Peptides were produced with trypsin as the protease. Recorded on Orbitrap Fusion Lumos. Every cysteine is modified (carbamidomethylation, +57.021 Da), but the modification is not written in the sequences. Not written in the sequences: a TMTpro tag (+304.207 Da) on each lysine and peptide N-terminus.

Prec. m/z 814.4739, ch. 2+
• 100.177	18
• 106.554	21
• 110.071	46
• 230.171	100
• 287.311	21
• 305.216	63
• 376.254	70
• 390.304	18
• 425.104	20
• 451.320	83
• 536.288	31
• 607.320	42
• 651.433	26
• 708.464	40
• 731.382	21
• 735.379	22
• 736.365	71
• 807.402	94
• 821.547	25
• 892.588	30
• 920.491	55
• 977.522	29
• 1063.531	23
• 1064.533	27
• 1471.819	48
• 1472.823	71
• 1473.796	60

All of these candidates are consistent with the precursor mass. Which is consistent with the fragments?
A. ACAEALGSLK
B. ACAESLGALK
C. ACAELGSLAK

Chosen: A (ACAEALGSLK). The counts of b and y ions that match are 13 for A, 7 for B and 6 for C.

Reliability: 0.99
Fragment matches: y1 = 451.320, y3 = 651.433, y4 = 708.464, y5 = 821.547, y6 = 892.588, b1 = 376.254, b2 = 536.288, b3 = 607.320, b4 = 736.365, b5 = 807.402, b6 = 920.491, b7 = 977.522, b8 = 1064.533, whole tag = 305.216